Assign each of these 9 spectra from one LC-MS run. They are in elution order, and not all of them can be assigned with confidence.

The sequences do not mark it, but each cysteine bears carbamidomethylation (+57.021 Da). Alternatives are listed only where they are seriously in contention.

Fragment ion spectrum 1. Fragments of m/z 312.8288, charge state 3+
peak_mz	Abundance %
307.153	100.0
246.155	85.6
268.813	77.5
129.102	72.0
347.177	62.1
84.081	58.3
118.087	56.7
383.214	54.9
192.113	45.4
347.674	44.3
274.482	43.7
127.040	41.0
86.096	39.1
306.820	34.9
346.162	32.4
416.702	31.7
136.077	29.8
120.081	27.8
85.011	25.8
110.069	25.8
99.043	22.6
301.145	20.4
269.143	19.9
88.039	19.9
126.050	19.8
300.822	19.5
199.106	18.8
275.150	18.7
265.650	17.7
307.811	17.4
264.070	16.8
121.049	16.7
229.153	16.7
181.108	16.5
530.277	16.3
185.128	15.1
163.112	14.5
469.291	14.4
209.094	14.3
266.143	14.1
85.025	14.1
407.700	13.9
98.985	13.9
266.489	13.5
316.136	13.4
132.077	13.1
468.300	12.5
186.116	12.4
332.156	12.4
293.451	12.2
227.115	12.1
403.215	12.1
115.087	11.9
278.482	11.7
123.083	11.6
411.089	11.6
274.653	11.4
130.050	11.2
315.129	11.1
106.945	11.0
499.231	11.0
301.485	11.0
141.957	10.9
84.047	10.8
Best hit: DKYFHAR [more likely than not]
Assignments: imm. K-NH3 = 84.08 | a1 = 88.04 | imm. H = 110.07 | imm. F = 120.08 | imm. Y = 136.08 | y3(2+) = 192.11 | y2 = 246.16 | y4(2+) = 265.65 | y6(3+) = 274.48 | parent-H2O(3+) = 306.82 | parent-NH3(3+) = 307.15 | b5(2+) = 346.16 | y5(2+) = 347.18 | y3 = 383.21 | y4 = 530.28

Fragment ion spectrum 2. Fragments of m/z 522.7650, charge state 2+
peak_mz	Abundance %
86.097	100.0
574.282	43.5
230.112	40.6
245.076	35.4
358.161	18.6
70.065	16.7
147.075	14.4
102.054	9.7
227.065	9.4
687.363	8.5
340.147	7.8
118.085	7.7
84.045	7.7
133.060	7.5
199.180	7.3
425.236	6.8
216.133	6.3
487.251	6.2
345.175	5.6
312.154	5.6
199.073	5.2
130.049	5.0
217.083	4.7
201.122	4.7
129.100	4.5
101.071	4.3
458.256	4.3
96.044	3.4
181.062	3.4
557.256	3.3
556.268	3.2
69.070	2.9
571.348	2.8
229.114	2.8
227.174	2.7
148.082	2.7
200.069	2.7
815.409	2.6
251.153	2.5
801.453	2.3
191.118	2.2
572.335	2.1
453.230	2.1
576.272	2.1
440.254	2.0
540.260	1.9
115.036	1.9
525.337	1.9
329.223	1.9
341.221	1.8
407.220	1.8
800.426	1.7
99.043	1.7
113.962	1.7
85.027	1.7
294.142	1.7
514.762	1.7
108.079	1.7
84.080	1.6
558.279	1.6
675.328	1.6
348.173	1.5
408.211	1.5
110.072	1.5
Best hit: EDLISKEPN [almost certain]
Elemental formula: C44H73N11O18
Share of listed intensity explained: 76%
Cleavages seen: 6 of 8
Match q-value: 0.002
Assignments: imm. P = 70.07 | imm. E-H2O = 84.05 | imm. K-NH3 = 84.08 | imm. L/I = 86.10 | a1 = 102.05 | y1 = 133.06 | LI-CO internal = 199.18 | IS internal = 201.12 | SK internal = 216.13 | a2 = 217.08 | b2-H2O = 227.07 | LI internal = 227.17 | y2 = 230.11 | b2 = 245.08 | b3-H2O = 340.15 | SKE internal = 345.18 | b3 = 358.16 | b7(2+) = 408.21 | b4-H2O = 453.23 | ISKE internal = 458.26 | y4 = 487.25 | b5-H2O = 540.26 | y5-H2O = 556.27 | y5-NH3 = 557.26 | b5 = 558.28 | y5 = 574.28 | y6 = 687.36 | b7 = 815.41

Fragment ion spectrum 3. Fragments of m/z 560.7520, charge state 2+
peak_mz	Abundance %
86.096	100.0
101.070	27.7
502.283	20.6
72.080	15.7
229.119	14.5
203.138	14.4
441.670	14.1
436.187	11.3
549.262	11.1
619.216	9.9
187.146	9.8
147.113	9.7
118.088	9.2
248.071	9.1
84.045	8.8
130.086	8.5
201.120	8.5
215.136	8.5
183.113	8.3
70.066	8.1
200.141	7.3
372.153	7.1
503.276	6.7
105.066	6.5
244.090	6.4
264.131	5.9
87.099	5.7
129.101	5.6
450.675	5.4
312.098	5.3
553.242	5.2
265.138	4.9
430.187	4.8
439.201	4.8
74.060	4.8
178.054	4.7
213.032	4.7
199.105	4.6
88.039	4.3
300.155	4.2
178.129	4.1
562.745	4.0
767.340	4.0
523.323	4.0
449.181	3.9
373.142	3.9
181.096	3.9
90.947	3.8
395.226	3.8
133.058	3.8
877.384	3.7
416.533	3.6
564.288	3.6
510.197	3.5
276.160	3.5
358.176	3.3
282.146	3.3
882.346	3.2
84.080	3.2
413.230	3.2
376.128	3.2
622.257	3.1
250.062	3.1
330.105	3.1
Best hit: SCQDQPTTLA [less likely]
Assignments: imm. P = 70.07 | imm. T = 74.06 | imm. Q-NH3 = 84.05 | imm. L/I = 86.10 | imm. L/I iso1 = 87.10 | imm. D = 88.04 | imm. Q = 101.07 | y2 = 203.14 | b2 = 248.07 | PTT-H2O internal = 282.15 | PTT internal = 300.16 | QDQ internal = 372.15 | b3 = 376.13 | y5 = 502.28 | b5 = 619.22

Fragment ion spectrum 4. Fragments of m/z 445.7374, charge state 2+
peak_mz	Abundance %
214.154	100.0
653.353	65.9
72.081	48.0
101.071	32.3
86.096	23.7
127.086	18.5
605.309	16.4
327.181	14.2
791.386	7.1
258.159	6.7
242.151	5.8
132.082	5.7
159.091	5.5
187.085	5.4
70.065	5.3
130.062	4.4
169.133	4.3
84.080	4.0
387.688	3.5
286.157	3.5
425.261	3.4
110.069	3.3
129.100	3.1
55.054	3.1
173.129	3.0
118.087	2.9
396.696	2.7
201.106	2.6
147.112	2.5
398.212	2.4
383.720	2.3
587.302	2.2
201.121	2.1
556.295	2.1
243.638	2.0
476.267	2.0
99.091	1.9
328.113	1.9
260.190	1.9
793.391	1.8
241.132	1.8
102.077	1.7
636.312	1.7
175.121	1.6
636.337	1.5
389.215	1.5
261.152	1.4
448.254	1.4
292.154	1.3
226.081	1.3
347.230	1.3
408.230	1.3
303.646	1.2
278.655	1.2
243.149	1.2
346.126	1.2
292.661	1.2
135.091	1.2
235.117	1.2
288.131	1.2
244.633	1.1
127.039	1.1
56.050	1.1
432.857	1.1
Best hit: VWEESLK [more likely than not]
Assignments: imm. V = 72.08 | imm. K-NH3 = 84.08 | imm. L/I = 86.10 | y1-H2O = 129.10 | y1 = 147.11 | imm. W = 159.09 | a2 = 258.16 | b2 = 286.16 | EES-H2O internal = 328.11 | EES internal = 346.13 | y3 = 347.23 | y6-NH3(2+) = 387.69 | y4 = 476.27 | y5-H2O = 587.30 | y5 = 605.31 | y6 = 791.39

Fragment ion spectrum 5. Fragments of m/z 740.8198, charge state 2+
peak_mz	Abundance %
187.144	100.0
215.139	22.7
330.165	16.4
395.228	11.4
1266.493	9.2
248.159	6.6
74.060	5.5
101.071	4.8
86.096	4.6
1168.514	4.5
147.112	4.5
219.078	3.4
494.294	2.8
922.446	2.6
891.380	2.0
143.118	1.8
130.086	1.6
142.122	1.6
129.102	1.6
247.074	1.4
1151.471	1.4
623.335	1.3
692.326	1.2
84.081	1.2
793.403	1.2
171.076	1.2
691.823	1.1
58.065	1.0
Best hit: TIDMES[Phospho]TEVFTK [highly likely]
Elemental formula: C60H98N13O26PS
Share of listed intensity explained: 95%
Cleavages seen: 8 of 11
Assignments: a1 = 74.06 | imm. K-NH3 = 84.08 | imm. L/I = 86.10 | y1-H2O = 129.10 | y1-NH3 = 130.09 | y1 = 147.11 | a2 = 187.14 | b2 = 215.14 | DM-CO internal = 219.08 | DM internal = 247.07 | y2 = 248.16 | b3 = 330.17 | y3 = 395.23 | y4 = 494.29 | y5 = 623.34 | parent-H3PO4(2+) = 691.82 | parent-H3PO4(2+) iso1 = 692.33 | y7-H3PO4 = 793.40 | y7 = 891.38 | y8-H3PO4 = 922.45 | y9 = 1151.47 | y10-H3PO4 = 1168.51 | y10 = 1266.49

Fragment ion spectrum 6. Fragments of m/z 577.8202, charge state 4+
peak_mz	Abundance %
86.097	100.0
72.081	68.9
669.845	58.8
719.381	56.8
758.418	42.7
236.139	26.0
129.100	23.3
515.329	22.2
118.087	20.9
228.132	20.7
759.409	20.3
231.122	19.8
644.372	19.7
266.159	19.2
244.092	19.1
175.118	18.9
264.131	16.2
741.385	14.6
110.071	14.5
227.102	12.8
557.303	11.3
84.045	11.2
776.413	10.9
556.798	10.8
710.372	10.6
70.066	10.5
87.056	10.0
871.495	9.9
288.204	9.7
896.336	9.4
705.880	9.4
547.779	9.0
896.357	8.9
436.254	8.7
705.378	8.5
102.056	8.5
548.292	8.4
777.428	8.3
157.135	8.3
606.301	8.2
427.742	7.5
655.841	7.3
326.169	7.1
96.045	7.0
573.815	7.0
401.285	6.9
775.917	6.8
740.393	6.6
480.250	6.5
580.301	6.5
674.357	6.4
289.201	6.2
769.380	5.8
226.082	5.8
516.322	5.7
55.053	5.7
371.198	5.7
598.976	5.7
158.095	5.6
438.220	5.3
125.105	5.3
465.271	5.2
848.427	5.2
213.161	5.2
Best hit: KHPINHQGLSPEVLNENLLR [almost certain]
Elemental formula: C101H166N32O30
Share of listed intensity explained: 71%
Cleavages seen: 10 of 19
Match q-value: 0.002
Assignments: imm. P = 70.07 | imm. V = 72.08 | imm. E-H2O = 84.05 | imm. L/I = 86.10 | imm. N = 87.06 | imm. E = 102.06 | imm. H = 110.07 | y1-NH3 = 158.10 | y1 = 175.12 | VL internal = 213.16 | NE-H2O internal = 226.08 | PE internal = 227.10 | IN internal = 228.13 | NE internal = 244.09 | b2 = 266.16 | y2 = 288.20 | PEV internal = 326.17 | y6-NH3(2+) = 371.20 | y3 = 401.29 | y7-NH3(2+) = 427.74 | y7(2+) = 436.25 | y4 = 515.33 | b10-NH3(2+) = 548.29 | b10(2+) = 556.80 | b10(2+) iso1 = 557.30 | y5 = 644.37 | b12(2+) = 669.85 | b18(3+) = 674.36 | b6-NH3 = 710.37 | b13(2+) = 719.38 | y6-H2O = 740.39 | y6-NH3 = 741.39 | y6 = 758.42 | b14(2+) = 775.92 | b14(2+) iso1 = 776.41 | y7 = 871.50

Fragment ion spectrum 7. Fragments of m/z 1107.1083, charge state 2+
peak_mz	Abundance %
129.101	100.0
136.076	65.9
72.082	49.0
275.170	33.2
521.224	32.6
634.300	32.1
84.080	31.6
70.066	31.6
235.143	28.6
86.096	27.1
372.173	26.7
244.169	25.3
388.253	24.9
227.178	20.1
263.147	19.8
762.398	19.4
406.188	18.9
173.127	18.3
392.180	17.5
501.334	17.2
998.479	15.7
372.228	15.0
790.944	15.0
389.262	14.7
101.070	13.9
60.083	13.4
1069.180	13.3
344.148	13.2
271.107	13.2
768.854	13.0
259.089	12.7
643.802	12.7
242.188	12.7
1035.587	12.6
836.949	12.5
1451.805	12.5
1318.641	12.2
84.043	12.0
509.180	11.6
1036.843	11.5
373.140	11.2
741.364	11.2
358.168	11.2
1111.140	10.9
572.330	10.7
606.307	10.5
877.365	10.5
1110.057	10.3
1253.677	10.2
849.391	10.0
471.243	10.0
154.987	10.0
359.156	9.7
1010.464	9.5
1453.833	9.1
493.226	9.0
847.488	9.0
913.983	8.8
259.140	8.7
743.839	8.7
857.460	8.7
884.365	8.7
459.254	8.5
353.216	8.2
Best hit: YVEELKPTPEGNLEILLQK [highly likely]
Elemental formula: C101H165N23O32
Share of listed intensity explained: 53%
Cleavages seen: 7 of 18
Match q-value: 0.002
Assignments: imm. P = 70.07 | imm. V = 72.08 | imm. E-H2O = 84.04 | imm. K-NH3 = 84.08 | imm. L/I = 86.10 | imm. Q = 101.07 | y1-H2O = 129.10 | imm. Y = 136.08 | a2 = 235.14 | y2 = 275.17 | EEL internal = 372.17 | y3 = 388.25 | b3 = 392.18 | VEEL internal = 471.24 | a4 = 493.23 | y4 = 501.33 | b4 = 521.22 | a5 = 606.31 | b5 = 634.30 | b6 = 762.40 | y13 = 1451.81

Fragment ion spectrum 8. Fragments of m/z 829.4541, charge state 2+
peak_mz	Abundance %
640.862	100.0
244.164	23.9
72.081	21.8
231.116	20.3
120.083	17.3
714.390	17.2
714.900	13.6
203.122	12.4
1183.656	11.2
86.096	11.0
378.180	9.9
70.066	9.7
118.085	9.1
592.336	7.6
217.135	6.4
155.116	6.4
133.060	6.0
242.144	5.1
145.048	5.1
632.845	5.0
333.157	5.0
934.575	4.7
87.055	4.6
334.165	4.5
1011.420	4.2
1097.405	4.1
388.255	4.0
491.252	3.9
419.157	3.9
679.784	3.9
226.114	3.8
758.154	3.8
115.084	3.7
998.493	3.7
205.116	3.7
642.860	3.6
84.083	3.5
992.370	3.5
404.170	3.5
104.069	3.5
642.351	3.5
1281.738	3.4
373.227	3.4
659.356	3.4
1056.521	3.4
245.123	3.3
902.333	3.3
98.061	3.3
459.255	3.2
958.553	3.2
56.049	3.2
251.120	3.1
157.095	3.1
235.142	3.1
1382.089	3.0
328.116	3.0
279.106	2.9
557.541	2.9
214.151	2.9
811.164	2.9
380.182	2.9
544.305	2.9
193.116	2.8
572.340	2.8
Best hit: VMFPPQSVLSLSQPK [almost certain]
Elemental formula: C76H124N18O21S
Share of listed intensity explained: 58%
Cleavages seen: 7 of 14
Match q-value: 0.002
Assignments: imm. P = 70.07 | imm. V = 72.08 | imm. L/I = 86.10 | imm. F = 120.08 | a2 = 203.12 | b2 = 231.12 | y2 = 244.16 | b3 = 378.18 | y4 = 459.26 | y5 = 572.34 | y11(2+) = 592.34 | y12(2+) = 640.86 | y6-NH3 = 642.35 | y13(2+) = 714.39 | y9 = 958.55 | y11 = 1183.66

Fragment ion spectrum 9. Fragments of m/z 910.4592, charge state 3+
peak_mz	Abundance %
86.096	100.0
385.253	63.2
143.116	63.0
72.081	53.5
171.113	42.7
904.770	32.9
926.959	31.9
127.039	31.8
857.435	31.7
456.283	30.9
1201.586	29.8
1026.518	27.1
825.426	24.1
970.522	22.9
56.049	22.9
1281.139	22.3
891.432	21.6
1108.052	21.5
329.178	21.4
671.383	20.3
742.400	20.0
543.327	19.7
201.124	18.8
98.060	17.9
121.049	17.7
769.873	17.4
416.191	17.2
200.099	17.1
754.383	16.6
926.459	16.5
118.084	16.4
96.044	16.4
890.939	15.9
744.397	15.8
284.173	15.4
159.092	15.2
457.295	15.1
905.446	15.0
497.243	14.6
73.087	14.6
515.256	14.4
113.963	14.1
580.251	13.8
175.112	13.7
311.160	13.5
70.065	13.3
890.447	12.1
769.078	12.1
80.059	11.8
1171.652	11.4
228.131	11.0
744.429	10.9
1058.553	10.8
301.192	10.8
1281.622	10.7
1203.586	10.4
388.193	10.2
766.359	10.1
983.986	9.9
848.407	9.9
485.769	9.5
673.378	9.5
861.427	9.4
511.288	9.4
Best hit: VAGTWYSLAMAASDISLLDAQSAPLR plus a sodium ion in place of a proton (+21.982 Da), site not determined [highly likely]
Assignments: imm. P = 70.07 | imm. V = 72.08 | imm. L/I = 86.10 | a2 = 143.12 | imm. W = 159.09 | b2 = 171.11 | AQ internal = 200.10 | SL internal = 201.12 | b3 = 228.13 | b4 = 329.18 | y3 = 385.25 | AGTW internal = 416.19 | y4 = 456.28 | y9(2+) = 485.77 | b5-H2O = 497.24 | b5 = 515.26 | y5 = 543.33 | y6 = 671.38 | y14(2+) = 754.38 | y16(2+) = 825.43 | y8 = 857.44 | y17(2+) = 890.94 | parent-NH3(3+) = 904.77 | y18(2+) = 926.46 | y18(2+) iso1 = 926.96 | y9 = 970.52 | y20(2+) = 1026.52 | y21(2+) = 1108.05

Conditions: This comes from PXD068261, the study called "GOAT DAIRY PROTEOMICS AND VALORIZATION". The sample originates from Capra hircus. Whey proteomes of goat colostrum, transitional milk and mature milk were compared to assess whether transitional milk could substitute for colostrum in feeding newborn kids. Five pooled samples per lactation stage were analysed by shotgun proteomics. Sample details: strain: Murciano-Granadina; material: mature milk whey; time: full lactation; method: reversed-phase LC-MS/MS, positive mode, Q-TOF. Digest: trypsin.